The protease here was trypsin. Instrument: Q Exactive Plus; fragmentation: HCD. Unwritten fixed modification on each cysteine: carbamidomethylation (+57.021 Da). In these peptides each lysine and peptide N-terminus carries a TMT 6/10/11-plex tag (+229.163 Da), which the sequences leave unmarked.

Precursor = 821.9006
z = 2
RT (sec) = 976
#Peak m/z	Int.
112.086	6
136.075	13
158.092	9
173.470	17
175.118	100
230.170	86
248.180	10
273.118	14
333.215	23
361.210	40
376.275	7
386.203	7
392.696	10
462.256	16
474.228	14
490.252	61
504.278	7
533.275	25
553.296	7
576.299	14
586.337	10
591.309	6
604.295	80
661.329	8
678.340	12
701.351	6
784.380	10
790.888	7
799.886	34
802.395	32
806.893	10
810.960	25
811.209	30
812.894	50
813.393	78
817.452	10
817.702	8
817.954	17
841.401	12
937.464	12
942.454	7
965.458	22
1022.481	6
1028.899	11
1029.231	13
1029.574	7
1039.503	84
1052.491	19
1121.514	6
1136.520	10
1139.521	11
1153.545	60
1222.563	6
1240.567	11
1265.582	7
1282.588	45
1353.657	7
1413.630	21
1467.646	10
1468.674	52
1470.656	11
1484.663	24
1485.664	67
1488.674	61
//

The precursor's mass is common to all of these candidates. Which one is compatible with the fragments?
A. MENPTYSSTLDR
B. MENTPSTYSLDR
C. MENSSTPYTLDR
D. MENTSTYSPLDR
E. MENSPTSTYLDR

The answer is A, MENPTYSSTLDR. Matched b and y fragment ions: 20 for A, 12 for B, 12 for C, 10 for D and 10 for E.

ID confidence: almost certain
Identified fragments: 175.118 (y1 +R), 504.278 (y4 +TLD), 591.309 (y5 +S), 678.340 (y6 +S), 841.401 (y7 +Y), 942.454 (y8 +T), 1039.503 (y9 +P), 1153.545 (y10 +N), 1282.588 (y11 +E), 361.210 (b1 +M), 490.252 (b2 +E), 604.295 (b3 +N), 701.351 (b4 +P), 802.395 (b5 +T), 965.458 (b6 +Y), 1052.491 (b7 +S), 1139.521 (b8 +S), 1240.567 (b9 +T), 1353.657 (b10 +L), 1468.674 (b11 +D), 158.092 (y1-NH3), 273.118 (y2-NH3), 386.203 (y3-NH3), 1022.481 (y9-NH3), 1136.520 (y10-NH3), 784.380 (b5-H2O), 1121.514 (b8-H2O), 1222.563 (b9-H2O), 333.215 (a1), 462.256 (a2), 576.299 (a3), 937.464 (a6), 812.894 (p-H2O++), 813.393 (p-NH3++), 112.086 (immonium R-NH3), 136.075 (immonium Y), 230.170 (intact tag)